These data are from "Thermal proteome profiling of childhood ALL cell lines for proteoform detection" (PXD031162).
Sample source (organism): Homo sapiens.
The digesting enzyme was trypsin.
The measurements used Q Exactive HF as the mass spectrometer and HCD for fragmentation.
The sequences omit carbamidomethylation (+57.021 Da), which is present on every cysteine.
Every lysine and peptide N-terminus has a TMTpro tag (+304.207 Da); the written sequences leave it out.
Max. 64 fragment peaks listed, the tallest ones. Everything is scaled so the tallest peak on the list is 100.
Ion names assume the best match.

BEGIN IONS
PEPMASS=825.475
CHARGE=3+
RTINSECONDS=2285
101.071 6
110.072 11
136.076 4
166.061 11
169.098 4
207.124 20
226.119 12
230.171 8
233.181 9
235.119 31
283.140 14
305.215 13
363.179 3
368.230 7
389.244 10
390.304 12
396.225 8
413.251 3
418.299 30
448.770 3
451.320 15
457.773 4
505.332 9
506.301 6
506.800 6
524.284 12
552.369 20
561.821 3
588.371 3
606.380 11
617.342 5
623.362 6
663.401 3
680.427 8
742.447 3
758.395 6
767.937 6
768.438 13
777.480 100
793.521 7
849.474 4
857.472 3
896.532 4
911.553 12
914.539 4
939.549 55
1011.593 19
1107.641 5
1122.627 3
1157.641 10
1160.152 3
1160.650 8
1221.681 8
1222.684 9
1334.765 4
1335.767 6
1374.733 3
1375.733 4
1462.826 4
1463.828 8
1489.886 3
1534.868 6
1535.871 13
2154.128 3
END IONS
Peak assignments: y1 = 451.320, y2 = 552.369, y3 = 680.427, y4 = 777.480, y4++ = 389.244, y5 = 914.539, y5++ = 457.773, y6 = 1011.593, y6++ = 506.301, y12 = 1534.868, y12++ = 767.937, b1 = 418.299, b2 = 505.332, b3 = 606.380, b6 = 939.549, b8 = 1107.641, b10 = 1221.681, b11 = 1334.765, b12 = 1462.826, y3-NH3 = 663.401, y5-H2O = 896.532, y5-H2O++ = 448.770, y7-NH3 = 1122.627, y7-NH3++ = 561.821, b3-H2O = 588.371, a1 = 390.304, a6 = 911.553, int PA = 169.098, int PH-CO = 207.124, int QP = 226.119, int PH = 235.119, int PAGG = 283.140, int QPH = 363.179, int GIQP = 396.225, int PAGGIQ = 524.284, immonium Q = 101.071, immonium H = 110.072, immonium Y = 136.076, tag ion = 305.215, y6++ 13C = 506.800, y12++ 13C = 768.438, b10 13C = 1222.684, b11 13C = 1335.767, b12 13C = 1463.828, y12 13C = 1535.871
Match: ISTYGLPAGGIQPHPQTK isolated at M+1 (90%)
Formula: C100[13C]14H183N25[15N]4O31 | Share of listed intensity explained: 84% | Backbone bonds with an ion: 13 of 17 | Organism: Homo sapiens | Residues whose order the peaks leave open: Y4-L6, P7-A8